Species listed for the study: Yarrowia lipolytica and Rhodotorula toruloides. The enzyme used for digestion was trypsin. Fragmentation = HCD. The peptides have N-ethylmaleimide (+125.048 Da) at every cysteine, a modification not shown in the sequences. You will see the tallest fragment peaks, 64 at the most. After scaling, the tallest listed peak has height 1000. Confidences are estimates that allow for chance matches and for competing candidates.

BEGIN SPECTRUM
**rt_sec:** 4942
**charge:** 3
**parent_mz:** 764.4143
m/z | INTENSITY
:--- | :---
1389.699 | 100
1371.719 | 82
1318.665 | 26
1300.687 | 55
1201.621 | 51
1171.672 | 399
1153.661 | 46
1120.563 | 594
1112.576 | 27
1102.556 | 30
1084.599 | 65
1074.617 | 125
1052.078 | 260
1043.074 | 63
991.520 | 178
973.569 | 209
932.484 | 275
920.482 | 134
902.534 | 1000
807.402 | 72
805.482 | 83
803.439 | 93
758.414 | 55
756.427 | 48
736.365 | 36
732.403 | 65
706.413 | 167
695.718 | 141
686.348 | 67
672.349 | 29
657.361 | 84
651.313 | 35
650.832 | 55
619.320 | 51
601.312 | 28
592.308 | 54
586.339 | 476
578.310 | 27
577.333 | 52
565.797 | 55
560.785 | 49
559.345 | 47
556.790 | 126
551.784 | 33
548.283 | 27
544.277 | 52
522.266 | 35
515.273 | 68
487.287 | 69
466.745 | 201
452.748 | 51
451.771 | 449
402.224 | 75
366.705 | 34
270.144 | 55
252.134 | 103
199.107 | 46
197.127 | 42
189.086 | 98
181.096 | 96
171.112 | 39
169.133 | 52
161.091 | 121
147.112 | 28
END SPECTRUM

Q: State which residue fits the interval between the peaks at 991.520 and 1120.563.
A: For a gap of 129.043, the match is glutamate (E), with residue mass 129.043.

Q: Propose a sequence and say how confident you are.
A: TSPALEHALAEPTAPVFAELVK (prob. 99%)

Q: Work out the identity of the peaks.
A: [(147.112, "y1"), (161.091, "a2"), (169.133, "internal-PV-CO"), (171.112, "internal-PT-CO"), (181.096, "internal-PT-H2O"), (189.086, "b2"), (197.127, "internal-PV"), (199.107, "internal-PT"), (252.134, "internal-PTA-H2O"), (270.144, "internal-PTA"), (451.771, "y8^2"), (487.287, "y9^2"), (544.277, "internal-PVFAE"), (548.283, "internal-PALEH"), (551.784, "b11-H2O^2"), (559.345, "y5"), (560.785, "b11^2"), (577.333, "y11-H2O^2"), (586.339, "y11^2"), (619.320, "internal-PALEHA"), (650.832, "b13-H2O^2"), (657.361, "internal-PVFAEL"), (686.348, "b14-H2O^2"), (706.413, "y6"), (736.365, "b7"), (758.414, "parent-H2O^3"), (805.482, "y7"), (807.402, "b8"), (902.534, "y8"), (920.482, "b9"), (973.569, "y9"), (991.520, "b10"), (1043.074, "y20-H2O^2"), (1052.078, "y20^2"), (1074.617, "y10"), (1102.556, "b11-H2O"), (1120.563, "b11"), (1153.661, "y11-H2O"), (1171.672, "y11"), (1318.665, "b13"), (1389.699, "b14")]

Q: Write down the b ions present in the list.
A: b2, b7, b8, b9, b10, b11, b13 and b14.

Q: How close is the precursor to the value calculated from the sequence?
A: Theoretical m/z 764.4142; mass error +0.1 ppm.

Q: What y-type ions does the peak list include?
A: y1, y5, y6, y7, y8, y9, y10, y11 and y20.

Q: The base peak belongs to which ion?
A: m/z 902.534 is y8: the last 8 residues (PVFAELVK), charge 1+.